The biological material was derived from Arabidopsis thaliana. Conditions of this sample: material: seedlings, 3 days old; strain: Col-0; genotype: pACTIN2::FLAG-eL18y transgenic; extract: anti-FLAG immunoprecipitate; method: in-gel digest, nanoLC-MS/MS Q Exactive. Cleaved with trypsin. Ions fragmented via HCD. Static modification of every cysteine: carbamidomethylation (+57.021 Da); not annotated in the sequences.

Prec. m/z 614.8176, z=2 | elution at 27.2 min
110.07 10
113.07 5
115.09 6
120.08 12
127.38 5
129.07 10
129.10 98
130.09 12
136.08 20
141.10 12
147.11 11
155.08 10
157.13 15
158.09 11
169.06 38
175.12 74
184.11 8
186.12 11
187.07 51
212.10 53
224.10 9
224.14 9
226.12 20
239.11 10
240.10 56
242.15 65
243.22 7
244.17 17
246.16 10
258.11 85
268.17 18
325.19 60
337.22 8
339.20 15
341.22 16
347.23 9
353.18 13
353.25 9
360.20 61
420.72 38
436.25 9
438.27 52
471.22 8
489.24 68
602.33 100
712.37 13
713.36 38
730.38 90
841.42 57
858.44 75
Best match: EGAIQQLENAR
Confidence: 99%
Modifications: none
Chemical formula: C50H85N17O19
Monoisotopic mass: 1227.6208 Da
Share of listed intensity explained: 63%
Protein: ATP synthase subunit b, chloroplastic (atpF, P56759)
Residues: 72-82
Organism: Arabidopsis thaliana
Residues the ladder does not order: E1-G2
Peak identities:
m/z 175.12: y1
m/z 246.16: y2
m/z 360.20: y3
m/z 489.24: y4
m/z 602.33: y5
m/z 730.38: y6
m/z 858.44: y7
m/z 187.07: b2
m/z 258.11: b3
m/z 158.09: y1-NH3
m/z 712.37: y6-H2O
m/z 713.36: y6-NH3
m/z 841.42: y7-NH3
m/z 420.72: y7-H2O++
m/z 169.06: b2-H2O
m/z 240.10: b3-H2O
m/z 353.18: b4-H2O
m/z 129.07: int(GA)
m/z 242.15: int(IQ)